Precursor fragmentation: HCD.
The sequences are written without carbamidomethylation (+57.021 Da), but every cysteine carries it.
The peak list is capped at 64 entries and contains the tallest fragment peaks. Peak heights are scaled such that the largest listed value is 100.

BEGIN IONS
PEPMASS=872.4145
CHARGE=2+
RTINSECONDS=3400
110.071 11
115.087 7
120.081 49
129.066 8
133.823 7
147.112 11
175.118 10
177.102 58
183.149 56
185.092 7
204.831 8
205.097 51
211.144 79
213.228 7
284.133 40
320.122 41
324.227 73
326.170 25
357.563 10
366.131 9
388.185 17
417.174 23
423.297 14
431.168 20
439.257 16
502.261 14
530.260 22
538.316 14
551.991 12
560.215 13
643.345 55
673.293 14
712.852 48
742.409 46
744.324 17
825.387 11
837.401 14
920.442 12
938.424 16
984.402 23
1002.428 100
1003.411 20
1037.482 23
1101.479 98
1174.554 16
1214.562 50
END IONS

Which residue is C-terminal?
Glutamine, i.e. Q.

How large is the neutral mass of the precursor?
Mass (neutral) 1742.814 Da, computed as (m/z − 1.00728) × 2.

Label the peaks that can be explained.
284.133 [y2], 431.168 [y3], 560.215 [y4], 673.293 [y5], 744.324 [y6], 1101.479 [y9], 1214.562 [y10], 712.852 [y12²⁺], 205.097 [b2], 320.122 [b3], 417.174 [b4], 530.260 [b5], 643.345 [b6], 742.409 [b7], 129.066 [y1-H2O], 984.402 [y8-H2O], 1037.482 [y9-CH4SO], 177.102 [a2], 502.261 [a5], 183.149 [PL-CO internal], 211.144 [PL internal], 324.227 [PLL internal], 326.170 [DPL internal], 423.297 [PLLV internal], 110.071 [H immonium], 120.081 [F immonium]

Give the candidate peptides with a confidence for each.
GFDPLLVEEALEM[Oxidation]HQ
Reliability: 0.99

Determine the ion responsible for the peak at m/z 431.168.
m/z 431.168 = y3; the last 3 residues (MHQ), charge 1+.

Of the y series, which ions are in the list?
y2, y3, y4, y5, y6, y9, y10 and y12.